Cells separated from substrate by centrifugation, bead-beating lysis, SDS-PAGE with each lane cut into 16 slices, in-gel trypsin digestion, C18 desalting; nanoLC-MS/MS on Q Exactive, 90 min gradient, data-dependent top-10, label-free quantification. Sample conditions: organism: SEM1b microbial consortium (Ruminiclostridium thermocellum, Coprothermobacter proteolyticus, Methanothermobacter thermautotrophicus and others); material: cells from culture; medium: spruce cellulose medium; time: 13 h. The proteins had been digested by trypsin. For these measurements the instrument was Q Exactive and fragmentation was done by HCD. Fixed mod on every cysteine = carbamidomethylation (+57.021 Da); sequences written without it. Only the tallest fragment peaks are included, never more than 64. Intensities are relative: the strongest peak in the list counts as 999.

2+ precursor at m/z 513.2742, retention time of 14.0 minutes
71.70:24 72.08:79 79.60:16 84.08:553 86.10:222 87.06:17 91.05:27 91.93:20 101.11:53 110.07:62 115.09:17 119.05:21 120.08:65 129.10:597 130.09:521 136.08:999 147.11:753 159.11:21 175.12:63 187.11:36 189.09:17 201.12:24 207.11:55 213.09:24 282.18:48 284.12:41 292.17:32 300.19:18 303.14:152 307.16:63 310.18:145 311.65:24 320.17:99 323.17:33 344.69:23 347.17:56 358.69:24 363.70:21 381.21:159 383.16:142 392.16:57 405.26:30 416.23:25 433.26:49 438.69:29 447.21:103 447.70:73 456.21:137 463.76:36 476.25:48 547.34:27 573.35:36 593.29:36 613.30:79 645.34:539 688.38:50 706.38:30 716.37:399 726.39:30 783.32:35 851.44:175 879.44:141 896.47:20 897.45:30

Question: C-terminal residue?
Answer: K, lysine.

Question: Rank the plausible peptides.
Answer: YRIPDAYK
Confidence in the match: 0.98

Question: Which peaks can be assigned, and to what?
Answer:
- imm(K-NH3), 84.08
- imm(L/I), 86.10
- imm(K), 101.11
- y(1)-H2O+, 129.10
- y(1)-NH3+, 130.09
- imm(Y), 136.08
- y(1)+, 147.11
- int PD, 213.09
- int PDA, 284.12
- y(2)-H2O+, 292.17
- b(2)-NH3+, 303.14
- y(2)+, 310.18
- b(2)+, 320.17
- b(5)++, 323.17
- b(6)++, 358.69
- y(3)+, 381.21
- a(3)+, 405.26
- b(3)-NH3+, 416.23
- b(3)+, 433.26
- y(5)+, 593.29
- b(5)+, 645.34
- a(6)+, 688.38
- y(6)+, 706.38
- b(6)+, 716.37
- a(7)+, 851.44
- b(7)+, 879.44

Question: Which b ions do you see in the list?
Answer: b2, b3, b5, b6 and b7.

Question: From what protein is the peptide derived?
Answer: Large ribosomal subunit protein uL6 (rplF, B5Y973, Coprothermobacter proteolyticus), residues 151 to 158.